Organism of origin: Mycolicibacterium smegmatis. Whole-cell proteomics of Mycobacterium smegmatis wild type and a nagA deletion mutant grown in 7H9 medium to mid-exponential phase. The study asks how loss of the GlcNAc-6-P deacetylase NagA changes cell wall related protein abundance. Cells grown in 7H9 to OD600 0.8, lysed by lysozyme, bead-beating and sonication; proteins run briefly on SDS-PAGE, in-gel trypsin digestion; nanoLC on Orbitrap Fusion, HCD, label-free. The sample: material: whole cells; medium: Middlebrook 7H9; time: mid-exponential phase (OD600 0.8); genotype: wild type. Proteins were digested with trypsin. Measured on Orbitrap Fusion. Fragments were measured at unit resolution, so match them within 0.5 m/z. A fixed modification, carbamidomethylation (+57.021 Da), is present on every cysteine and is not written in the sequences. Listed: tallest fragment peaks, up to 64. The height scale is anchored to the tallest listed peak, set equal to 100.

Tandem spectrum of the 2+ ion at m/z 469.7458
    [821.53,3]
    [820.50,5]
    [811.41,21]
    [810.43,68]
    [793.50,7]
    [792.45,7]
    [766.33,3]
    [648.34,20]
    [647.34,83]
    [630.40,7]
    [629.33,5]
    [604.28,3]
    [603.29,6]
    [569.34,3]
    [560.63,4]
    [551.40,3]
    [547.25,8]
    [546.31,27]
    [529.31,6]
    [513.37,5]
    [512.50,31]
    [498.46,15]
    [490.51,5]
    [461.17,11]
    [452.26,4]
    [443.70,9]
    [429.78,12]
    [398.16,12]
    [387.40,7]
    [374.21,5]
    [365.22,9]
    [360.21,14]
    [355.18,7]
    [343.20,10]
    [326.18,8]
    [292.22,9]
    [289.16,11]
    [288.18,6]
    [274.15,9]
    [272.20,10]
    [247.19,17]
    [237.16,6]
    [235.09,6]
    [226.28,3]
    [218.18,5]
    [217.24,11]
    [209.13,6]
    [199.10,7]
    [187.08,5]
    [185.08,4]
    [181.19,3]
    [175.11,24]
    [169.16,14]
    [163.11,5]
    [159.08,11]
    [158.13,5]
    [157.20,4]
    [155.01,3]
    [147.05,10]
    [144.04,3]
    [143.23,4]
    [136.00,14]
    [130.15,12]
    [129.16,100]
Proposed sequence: KYTWANR (0.99)
Modifications: none
Formula: C43H63N13O11
Share of listed intensity explained: 49%
Annotation: 647.34 y5, 810.43 y6, 546.31 y4, 175.11 y1, 811.41 y6 13C, 648.34 y5 13C, 136.00 imm Y, 360.21 y3, 289.16 y2, 159.08 imm W, 343.20 y3-NH3, 272.20 y2-NH3, 274.15 b2-H2O, 292.22 b2, 365.22 a3, 547.25 y4 13C, 792.45 y6-H2O, 630.40 y5-NH3, 529.31 y4-NH3, 158.13 y1-NH3, 629.33 y5-H2O, 157.20 y1-H2O